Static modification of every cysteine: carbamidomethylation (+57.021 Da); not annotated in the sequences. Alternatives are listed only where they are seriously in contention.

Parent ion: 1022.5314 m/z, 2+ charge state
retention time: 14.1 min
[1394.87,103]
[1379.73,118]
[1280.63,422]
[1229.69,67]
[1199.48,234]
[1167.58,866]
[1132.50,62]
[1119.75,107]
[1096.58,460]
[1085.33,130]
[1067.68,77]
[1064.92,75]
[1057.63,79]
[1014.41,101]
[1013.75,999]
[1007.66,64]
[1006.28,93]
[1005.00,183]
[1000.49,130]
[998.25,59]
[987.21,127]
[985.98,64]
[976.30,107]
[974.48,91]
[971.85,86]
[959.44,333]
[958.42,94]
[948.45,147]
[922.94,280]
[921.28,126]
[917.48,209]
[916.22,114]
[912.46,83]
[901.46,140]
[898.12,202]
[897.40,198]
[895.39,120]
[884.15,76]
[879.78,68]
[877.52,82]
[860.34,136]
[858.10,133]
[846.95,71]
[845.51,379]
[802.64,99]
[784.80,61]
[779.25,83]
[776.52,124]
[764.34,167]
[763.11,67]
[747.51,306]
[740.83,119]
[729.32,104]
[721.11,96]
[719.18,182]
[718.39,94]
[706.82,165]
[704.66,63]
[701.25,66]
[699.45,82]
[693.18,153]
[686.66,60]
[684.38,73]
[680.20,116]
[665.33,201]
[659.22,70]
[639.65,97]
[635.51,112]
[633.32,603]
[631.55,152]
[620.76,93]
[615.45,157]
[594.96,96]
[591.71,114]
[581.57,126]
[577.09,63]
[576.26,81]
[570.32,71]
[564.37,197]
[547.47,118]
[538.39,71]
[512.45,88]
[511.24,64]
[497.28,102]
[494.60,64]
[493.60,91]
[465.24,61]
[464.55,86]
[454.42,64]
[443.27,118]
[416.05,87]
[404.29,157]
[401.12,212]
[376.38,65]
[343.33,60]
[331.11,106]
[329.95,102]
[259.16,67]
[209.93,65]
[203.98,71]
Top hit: ASGNYATVIAHNPDTKKTR
Confidence: very strong, 99%
Alternative assignments: none
Error: -0.7 ppm
Explained intensity: 48%
Cleavages seen: 12 of 18
Source protein: Large ribosomal subunit protein uL2 (rpl-8, Q9XVF7)
Position in protein: 129-147
Organism: Caenorhabditis elegans
Labelled peaks:
m/z 1013.75: precursor-18^2
m/z 1167.58: y10
m/z 633.32: y5
m/z 1096.58: y9
m/z 1280.63: y11
m/z 845.51: y7
m/z 959.44: y8
m/z 747.51: b8-17
m/z 1199.48: b12
m/z 665.33: b7
m/z 564.37: b6
m/z 764.34: b8
m/z 615.45: y5-18
m/z 404.29: y3
m/z 948.45: b10
m/z 860.34: b9-17
m/z 858.10: y15^2
m/z 1085.33: b11
m/z 987.21: y18^2
m/z 776.52: y14^2
m/z 1379.73: y12
m/z 329.95: b4
m/z 877.52: b9
m/z 1057.63: a11
m/z 1067.68: b11-18
m/z 259.16: y2-17
m/z 465.24: a5

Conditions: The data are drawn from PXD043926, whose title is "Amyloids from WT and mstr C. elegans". Species sampled: Caenorhabditis elegans. The study profiles the amyloid proteome of Caenorhabditis elegans, comparing wild-type (N2) worms with an mstr strain. Amyloids were enriched from young adult worms and analysed by bottom-up proteomics. Experimental condition: strain: N2; genotype: wild type; material: whole worms; time: young adult; extract: amyloid enrichment (water-recovered, NaCl-precipitated insoluble fraction). Digestion was done with trypsin. How were the spectra acquired? On Orbitrap Fusion Lumos, using HCD. Low-resolution MS/MS; allow 0.5 m/z on fragment masses.